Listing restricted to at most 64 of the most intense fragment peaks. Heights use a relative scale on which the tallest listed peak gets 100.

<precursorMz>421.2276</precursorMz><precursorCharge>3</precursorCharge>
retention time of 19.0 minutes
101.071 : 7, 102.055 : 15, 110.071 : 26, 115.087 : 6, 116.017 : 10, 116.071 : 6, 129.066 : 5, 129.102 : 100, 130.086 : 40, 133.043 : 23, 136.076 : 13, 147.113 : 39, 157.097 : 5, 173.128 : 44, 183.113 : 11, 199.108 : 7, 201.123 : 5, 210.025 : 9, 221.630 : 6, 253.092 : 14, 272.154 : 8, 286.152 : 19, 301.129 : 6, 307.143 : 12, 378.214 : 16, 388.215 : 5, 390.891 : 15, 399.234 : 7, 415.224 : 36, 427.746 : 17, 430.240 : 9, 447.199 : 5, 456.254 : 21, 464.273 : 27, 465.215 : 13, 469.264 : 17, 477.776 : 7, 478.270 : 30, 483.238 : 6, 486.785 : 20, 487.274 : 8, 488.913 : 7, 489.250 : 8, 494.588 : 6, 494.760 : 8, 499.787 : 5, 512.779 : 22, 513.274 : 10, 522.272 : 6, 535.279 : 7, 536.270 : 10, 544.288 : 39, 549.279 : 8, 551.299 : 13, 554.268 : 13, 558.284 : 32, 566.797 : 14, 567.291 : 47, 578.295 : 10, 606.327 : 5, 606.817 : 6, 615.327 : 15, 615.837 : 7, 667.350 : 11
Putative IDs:
  ERREILGTC[+57.0215]K (confidence 99%)
Modifications: carbamidomethylation on C9 | Monoisotopic mass: 1260.6609 Da | Error: +0.1 ppm | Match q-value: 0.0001 | Protein's organism: Homo sapiens | Observed mass: 1260.661 Da | Residues whose order the peaks leave open: E4-I5
Interpreted peaks: 102.055 = a1+ | 129.102 = y1-H2O+ | 130.086 = y1-NH3+ | 133.043 = immonium C(cam) | 147.113 = y1+ | 221.630 = b3++ | 286.152 = b2+ | 307.143 = y2+ | 378.214 = y9+++ | 399.234 = b6++ | 415.224 = precursor-H2O+++ | 427.746 = b7++ | 447.199 = y4-H2O+ | 465.215 = y4+ | 469.264 = b8-H2O++ | 478.270 = b8++ | 549.279 = b9-H2O++ | 554.268 = b4-NH3+ | 558.284 = b9++ | 578.295 = y5+ | 667.350 = b5-NH3+

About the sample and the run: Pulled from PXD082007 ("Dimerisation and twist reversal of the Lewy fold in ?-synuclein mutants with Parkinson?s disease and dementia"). Sample organism: Homo sapiens. Recorded for this sample: material: brain; extract: sarkosyl-insoluble fraction; method: label-free LC-MS/MS, Q Exactive Plus. The peptides result from digestion with trypsin. These are HCD spectra.